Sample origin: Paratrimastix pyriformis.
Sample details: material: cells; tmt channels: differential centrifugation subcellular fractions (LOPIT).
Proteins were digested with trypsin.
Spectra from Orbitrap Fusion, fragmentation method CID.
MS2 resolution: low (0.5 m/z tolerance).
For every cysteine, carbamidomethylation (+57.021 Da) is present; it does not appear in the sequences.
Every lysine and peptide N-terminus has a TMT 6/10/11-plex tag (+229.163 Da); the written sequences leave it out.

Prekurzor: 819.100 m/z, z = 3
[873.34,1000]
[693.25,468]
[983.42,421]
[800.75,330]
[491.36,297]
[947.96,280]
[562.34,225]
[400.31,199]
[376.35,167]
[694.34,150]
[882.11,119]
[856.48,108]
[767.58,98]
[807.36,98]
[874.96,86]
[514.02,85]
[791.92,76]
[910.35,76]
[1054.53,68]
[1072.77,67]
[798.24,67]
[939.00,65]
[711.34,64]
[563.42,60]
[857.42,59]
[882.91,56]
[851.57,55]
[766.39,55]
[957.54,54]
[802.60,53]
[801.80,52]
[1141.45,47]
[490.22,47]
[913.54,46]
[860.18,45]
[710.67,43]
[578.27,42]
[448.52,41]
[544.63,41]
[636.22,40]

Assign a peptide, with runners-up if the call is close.
GIPPATFIEDLDTYMADK - secure

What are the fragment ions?
y1 376.35 | b2 400.31 | y2 491.36 | b8^2 514.02 | y3 562.34 | y3 iso1 563.42 | b9^2 578.27 | y4 693.25 | y4 iso1 694.34 | b6 766.39 | b13^2 800.75 | y5 856.48 | y5 iso1 857.42 | b14-H2O^2 873.34 | b14^2 882.11 | b7 913.54 | b15^2 947.96 | y6 957.54 | b16^2 983.42 | y7-H2O 1054.53

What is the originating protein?
Prefoldin subunit 3 (PAPYR_6203, A0ABQ8UH28), residues 25 to 42.